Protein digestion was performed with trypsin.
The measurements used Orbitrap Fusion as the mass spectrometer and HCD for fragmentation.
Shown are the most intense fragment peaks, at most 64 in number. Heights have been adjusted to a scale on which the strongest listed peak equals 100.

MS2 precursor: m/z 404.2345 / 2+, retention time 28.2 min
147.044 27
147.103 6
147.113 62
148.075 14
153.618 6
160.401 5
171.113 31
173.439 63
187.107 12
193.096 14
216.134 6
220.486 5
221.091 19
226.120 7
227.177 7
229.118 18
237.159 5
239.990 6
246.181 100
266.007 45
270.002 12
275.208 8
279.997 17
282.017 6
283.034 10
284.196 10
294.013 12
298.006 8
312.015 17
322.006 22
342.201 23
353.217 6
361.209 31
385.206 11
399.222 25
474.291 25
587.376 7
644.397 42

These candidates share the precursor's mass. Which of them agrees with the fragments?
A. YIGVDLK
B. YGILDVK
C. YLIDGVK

B, namely YGILDVK. Match counts for b and y ions: 3 for A, 7 for B and 3 for C.

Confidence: 99%
What each peak is: 147.113 is y1, 193.096 is a2, 221.091 is b2, 246.181 is y2, 284.196 is int. GIL, 342.201 is int. ILD, 361.209 is y3, 399.222 is int. GILD, 474.291 is y4, 587.376 is y5, 644.397 is y6